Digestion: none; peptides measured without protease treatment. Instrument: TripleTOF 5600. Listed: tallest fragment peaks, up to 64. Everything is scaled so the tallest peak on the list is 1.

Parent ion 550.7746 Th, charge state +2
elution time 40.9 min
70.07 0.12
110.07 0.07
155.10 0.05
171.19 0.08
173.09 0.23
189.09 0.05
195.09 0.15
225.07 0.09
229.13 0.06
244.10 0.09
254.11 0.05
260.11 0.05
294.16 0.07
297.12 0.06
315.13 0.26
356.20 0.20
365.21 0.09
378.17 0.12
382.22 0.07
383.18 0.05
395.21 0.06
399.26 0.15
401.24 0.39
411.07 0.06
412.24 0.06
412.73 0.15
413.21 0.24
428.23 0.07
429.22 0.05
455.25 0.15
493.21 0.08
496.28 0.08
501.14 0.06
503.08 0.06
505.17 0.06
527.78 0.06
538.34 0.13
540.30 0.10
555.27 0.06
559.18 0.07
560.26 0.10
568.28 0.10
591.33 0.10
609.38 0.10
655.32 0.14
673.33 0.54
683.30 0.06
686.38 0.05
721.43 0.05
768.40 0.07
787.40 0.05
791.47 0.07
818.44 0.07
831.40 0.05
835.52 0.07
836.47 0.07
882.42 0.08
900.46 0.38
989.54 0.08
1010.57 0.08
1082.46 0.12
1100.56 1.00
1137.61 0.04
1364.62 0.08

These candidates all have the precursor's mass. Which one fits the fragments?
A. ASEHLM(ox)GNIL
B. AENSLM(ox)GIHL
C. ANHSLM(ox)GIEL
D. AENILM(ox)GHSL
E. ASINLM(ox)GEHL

AENILM(ox)GHSL, option D.

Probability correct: 0.99
Identified fragments: imm(H) 110.07, a2 173.09, b3-18 297.12, b3 315.13, y3 356.20, y4-18 395.21, y4 413.21, y5 560.26, y6-18 655.32, y6 673.33, y7-18 768.40, y8-64 836.47, b8 882.42, y8 900.46